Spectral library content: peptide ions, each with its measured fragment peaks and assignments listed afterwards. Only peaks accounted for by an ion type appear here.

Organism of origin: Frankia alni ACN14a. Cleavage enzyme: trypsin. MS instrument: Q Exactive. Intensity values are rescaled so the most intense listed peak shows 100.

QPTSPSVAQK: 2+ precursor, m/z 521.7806
74.061=20 [immonium T]
84.045=7 [immonium Q-NH3]
84.081=15 [immonium K-NH3]
101.071=11 [a1]
129.102=45 [y1-H2O]
130.087=16 [y1-NH3]
147.113=39 [y1]
208.108=34 [b2-H2O]
209.092=37 [b2-NH3]
257.161=11 [y2-H2O]
258.144=18 [y2-NH3]
275.172=17 [y2]
310.139=9 [b3-NH3]
315.185=31 [y6++]
346.208=29 [y3]
445.277=8 [y4]
512.776=88 [prec-H2O++]
532.309=14 [y5]
580.272=8 [b6-H2O]
629.362=100 [y6]
679.340=19 [b7-H2O]
716.397=15 [y7]
750.376=27 [b8-H2O]
817.438=23 [y8]
878.432=13 [b9-H2O]
Confidence: almost certain, 99%

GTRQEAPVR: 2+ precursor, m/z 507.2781
112.087=10 [immonium R-NH3]
158.092=9 [y1-NH3]
159.077=9 [b2]
175.119=100 [y1]
315.177=13 [b3]
354.213=12 [y3-NH3]
370.686=31 [b7++]
371.240=12 [y3]
419.729=9 [y7-NH3++]
442.277=39 [y4]
498.278=15 [prec-H2O++]
572.277=14 [b5]
643.314=45 [b6]
699.377=14 [y6]
811.447=16 [a8]
839.440=15 [b8]
Confidence: almost certain, 99%

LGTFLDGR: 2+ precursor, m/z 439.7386
74.061=14 [immonium T]
86.097=100 [immonium L/I]
88.040=17 [immonium D]
120.081=19 [immonium F]
131.081=5 [internal GT-CO]
143.118=8 [a2]
158.093=5 [y1-NH3]
159.076=9 [internal GT]
171.113=16 [b2]
175.119=36 [y1]
201.123=17 [internal LD-CO]
221.129=19 [internal TF-CO]
229.119=5 [internal LD]
232.140=49 [y2]
233.165=4 [internal FL-CO]
249.123=6 [internal TF]
254.149=5 [b3-H2O]
261.160=4 [internal FL]
330.139=4 [y3-NH3]
347.167=15 [y3]
374.191=22 [y7-H2O++]
430.735=4 [prec-H2O++]
460.252=31 [y4]
607.318=19 [y5]
708.365=4 [y6]
747.378=4 [y7-H2O]
765.387=8 [y7]
Confidence: almost certain, 99%

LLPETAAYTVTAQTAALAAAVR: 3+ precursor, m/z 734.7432
155.082=14 [internal TA-H2O]
157.134=25 [internal AL-CO]
173.092=21 [internal TA]
175.119=58 [y1]
185.128=30 [internal AL]
199.108=26 [internal PE-CO]
199.181=69 [a2]
201.123=18 [internal TV]
227.103=34 [internal PE]
227.176=32 [b2]
256.166=14 [internal AAL]
274.187=21 [y2]
301.150=16 [internal TAQ]
328.150=23 [internal PET]
345.224=19 [y3]
399.185=14 [internal PETA]
416.262=42 [y4]
487.299=72 [y5]
600.384=57 [y6]
633.289=36 [internal PETAAY]
671.422=100 [y7]
742.458=86 [y8]
843.507=84 [y9]
953.556=16 [y10-H2O]
971.566=54 [y10]
1025.581=18 [y11-NH3]
1042.601=26 [y11]
1143.649=34 [y12]
Confidence: almost certain, 99%